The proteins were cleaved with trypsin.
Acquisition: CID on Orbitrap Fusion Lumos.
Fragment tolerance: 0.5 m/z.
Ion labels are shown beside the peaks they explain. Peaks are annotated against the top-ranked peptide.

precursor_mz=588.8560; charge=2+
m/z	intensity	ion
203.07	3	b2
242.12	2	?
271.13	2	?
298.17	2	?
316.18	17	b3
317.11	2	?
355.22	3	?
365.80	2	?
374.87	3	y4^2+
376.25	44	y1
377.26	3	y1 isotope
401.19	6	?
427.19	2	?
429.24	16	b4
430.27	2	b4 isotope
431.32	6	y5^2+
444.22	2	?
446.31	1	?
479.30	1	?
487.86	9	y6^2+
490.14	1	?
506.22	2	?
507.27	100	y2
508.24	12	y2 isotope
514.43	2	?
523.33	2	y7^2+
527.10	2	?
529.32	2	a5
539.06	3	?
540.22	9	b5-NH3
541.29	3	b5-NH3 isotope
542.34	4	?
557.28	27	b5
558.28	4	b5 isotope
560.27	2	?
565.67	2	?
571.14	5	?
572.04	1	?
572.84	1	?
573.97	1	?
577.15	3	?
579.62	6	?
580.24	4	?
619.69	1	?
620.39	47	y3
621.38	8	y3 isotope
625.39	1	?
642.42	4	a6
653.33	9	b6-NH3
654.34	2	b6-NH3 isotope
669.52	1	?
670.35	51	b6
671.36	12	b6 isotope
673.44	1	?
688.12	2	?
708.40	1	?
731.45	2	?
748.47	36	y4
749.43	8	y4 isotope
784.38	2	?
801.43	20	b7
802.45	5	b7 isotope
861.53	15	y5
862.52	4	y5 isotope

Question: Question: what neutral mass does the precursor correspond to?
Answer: Neutral mass = 2 × (m/z − 1.00728) = 1175.697 Da.

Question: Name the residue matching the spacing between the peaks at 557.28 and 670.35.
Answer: The interval measures 113.07 and matches leucine or isoleucine (L/I), residue mass 113.08.

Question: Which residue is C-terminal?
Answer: Lysine, i.e. K.

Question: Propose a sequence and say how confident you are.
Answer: MAILQIMK(tmt) (99%)

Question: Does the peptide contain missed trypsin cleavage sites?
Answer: Missed cleavages: none.